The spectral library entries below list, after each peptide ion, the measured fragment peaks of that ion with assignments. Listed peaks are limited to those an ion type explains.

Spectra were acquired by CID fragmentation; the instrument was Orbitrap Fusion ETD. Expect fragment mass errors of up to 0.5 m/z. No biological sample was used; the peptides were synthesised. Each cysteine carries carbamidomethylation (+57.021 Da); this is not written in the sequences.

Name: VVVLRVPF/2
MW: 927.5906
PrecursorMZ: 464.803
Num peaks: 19
171.1 18 a2
199.2 31 b2
263.2 19 y2
298.2 10 b3
362.2 5 y3
365.9 17 y6 2+
382.4 4 b7 2+
411.3 4 b4
412.4 1 b4 isotope
518.3 9 y4
519.3 4 y4 isotope
567.4 6 b5
568.4 2 b5 isotope
631.4 22 y5
632.5 9 y5 isotope
666.5 24 b6
667.5 9 b6 isotope
730.5 100 y6
731.5 43 y6 isotope
Estimated probability: 0.99

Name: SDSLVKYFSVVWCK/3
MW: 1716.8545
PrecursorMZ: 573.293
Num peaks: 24
203.2 10 b2
296.8 23 y4 2+
346.4 12 y5 2+
390.0 9 y6 2+
493.3 100 y3
494.3 31 y3 isotope
502.3 10 b5
514.4 9 b9 2+
555.0 57 b10-H2O 2+
564.1 44 b10 2+
567.4 11 precursor-H2O 3+
592.3 91 y4
593.3 33 y4 isotope
604.6 25 b11-H2O 2+
608.7 9 y9 2+
613.6 48 b11 2+
658.6 34 y10 2+
691.4 17 y5
715.0 14 y11 2+
758.6 76 y12 2+
778.4 24 y6
779.4 10 y6 isotope
1027.4 10 b9
1126.6 15 b10
Estimated probability: 0.99